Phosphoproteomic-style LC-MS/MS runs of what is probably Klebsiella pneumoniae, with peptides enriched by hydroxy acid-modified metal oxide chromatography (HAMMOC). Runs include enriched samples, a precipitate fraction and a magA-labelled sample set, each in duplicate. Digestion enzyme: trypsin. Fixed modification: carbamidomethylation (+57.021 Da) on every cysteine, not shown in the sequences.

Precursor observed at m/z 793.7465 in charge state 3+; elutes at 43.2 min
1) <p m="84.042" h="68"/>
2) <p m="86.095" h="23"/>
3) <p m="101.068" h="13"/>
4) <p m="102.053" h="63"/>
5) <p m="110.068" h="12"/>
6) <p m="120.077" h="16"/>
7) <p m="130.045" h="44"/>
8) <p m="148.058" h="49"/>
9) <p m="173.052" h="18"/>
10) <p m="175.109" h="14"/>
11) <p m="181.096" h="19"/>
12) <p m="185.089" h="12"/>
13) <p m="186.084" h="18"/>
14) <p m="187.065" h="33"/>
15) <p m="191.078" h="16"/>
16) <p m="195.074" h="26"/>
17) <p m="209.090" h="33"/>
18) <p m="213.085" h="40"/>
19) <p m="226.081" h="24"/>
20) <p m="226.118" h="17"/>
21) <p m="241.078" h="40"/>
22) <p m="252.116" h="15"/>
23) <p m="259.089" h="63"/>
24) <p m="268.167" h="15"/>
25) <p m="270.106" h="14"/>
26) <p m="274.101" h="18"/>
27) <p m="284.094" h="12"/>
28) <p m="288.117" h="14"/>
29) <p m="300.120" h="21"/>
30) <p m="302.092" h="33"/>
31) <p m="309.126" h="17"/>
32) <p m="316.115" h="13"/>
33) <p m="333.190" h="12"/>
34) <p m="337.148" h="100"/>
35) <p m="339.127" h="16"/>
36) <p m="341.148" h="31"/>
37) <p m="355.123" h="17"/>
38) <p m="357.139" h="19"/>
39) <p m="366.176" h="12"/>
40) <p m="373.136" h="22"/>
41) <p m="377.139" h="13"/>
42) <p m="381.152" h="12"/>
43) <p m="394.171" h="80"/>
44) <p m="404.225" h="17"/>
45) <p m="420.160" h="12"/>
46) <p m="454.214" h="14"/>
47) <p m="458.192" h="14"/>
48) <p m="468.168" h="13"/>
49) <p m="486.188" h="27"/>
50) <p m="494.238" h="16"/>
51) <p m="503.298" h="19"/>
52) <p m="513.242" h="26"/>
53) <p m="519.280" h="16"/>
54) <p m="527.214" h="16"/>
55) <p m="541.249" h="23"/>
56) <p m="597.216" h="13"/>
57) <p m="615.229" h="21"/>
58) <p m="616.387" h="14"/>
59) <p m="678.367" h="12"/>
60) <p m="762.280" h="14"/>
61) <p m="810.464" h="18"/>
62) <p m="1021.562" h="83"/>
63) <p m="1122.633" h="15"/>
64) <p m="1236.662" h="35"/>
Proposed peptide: EPQGFIADATINTPNGHLVASAR
Confidence in the match: probable, 90%
Monoisotopic mass: 2378.1979 Da | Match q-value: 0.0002 | Precursor neutral mass: 2378.218 Da | Order taken from the database: E1-I11, P14-N15, G16-H17, S21-R23
Peak identities:
1) <p m="84.042" h="68"/> [immonium E-H2O]
2) <p m="86.095" h="23"/> [immonium L/I]
3) <p m="101.068" h="13"/> [unassigned]
4) <p m="102.053" h="63"/> [a1]
5) <p m="110.068" h="12"/> [immonium H]
6) <p m="120.077" h="16"/> [unassigned]
7) <p m="130.045" h="44"/> [unassigned]
8) <p m="148.058" h="49"/> [unassigned]
9) <p m="173.052" h="18"/> [unassigned]
10) <p m="175.109" h="14"/> [unassigned]
11) <p m="181.096" h="19"/> [unassigned]
12) <p m="185.089" h="12"/> [unassigned]
13) <p m="186.084" h="18"/> [unassigned]
14) <p m="187.065" h="33"/> [unassigned]
15) <p m="191.078" h="16"/> [unassigned]
16) <p m="195.074" h="26"/> [unassigned]
17) <p m="209.090" h="33"/> [b2-H2O]
18) <p m="213.085" h="40"/> [unassigned]
19) <p m="226.081" h="24"/> [unassigned]
20) <p m="226.118" h="17"/> [unassigned]
21) <p m="241.078" h="40"/> [unassigned]
22) <p m="252.116" h="15"/> [unassigned]
23) <p m="259.089" h="63"/> [unassigned]
24) <p m="268.167" h="15"/> [unassigned]
25) <p m="270.106" h="14"/> [internal DAT-H2O]
26) <p m="274.101" h="18"/> [unassigned]
27) <p m="284.094" h="12"/> [unassigned]
28) <p m="288.117" h="14"/> [internal DAT]
29) <p m="300.120" h="21"/> [unassigned]
30) <p m="302.092" h="33"/> [unassigned]
31) <p m="309.126" h="17"/> [unassigned]
32) <p m="316.115" h="13"/> [unassigned]
33) <p m="333.190" h="12"/> [y3]
34) <p m="337.148" h="100"/> [b3-H2O]
35) <p m="339.127" h="16"/> [unassigned]
36) <p m="341.148" h="31"/> [unassigned]
37) <p m="355.123" h="17"/> [unassigned]
38) <p m="357.139" h="19"/> [unassigned]
39) <p m="366.176" h="12"/> [unassigned]
40) <p m="373.136" h="22"/> [unassigned]
41) <p m="377.139" h="13"/> [unassigned]
42) <p m="381.152" h="12"/> [unassigned]
43) <p m="394.171" h="80"/> [b4-H2O]
44) <p m="404.225" h="17"/> [y4]
45) <p m="420.160" h="12"/> [unassigned]
46) <p m="454.214" h="14"/> [unassigned]
47) <p m="458.192" h="14"/> [unassigned]
48) <p m="468.168" h="13"/> [unassigned]
49) <p m="486.188" h="27"/> [unassigned]
50) <p m="494.238" h="16"/> [unassigned]
51) <p m="503.298" h="19"/> [y5]
52) <p m="513.242" h="26"/> [unassigned]
53) <p m="519.280" h="16"/> [unassigned]
54) <p m="527.214" h="16"/> [unassigned]
55) <p m="541.249" h="23"/> [b5-H2O]
56) <p m="597.216" h="13"/> [unassigned]
57) <p m="615.229" h="21"/> [unassigned]
58) <p m="616.387" h="14"/> [y6]
59) <p m="678.367" h="12"/> [unassigned]
60) <p m="762.280" h="14"/> [unassigned]
61) <p m="810.464" h="18"/> [y8]
62) <p m="1021.562" h="83"/> [y10]
63) <p m="1122.633" h="15"/> [y11]
64) <p m="1236.662" h="35"/> [y12]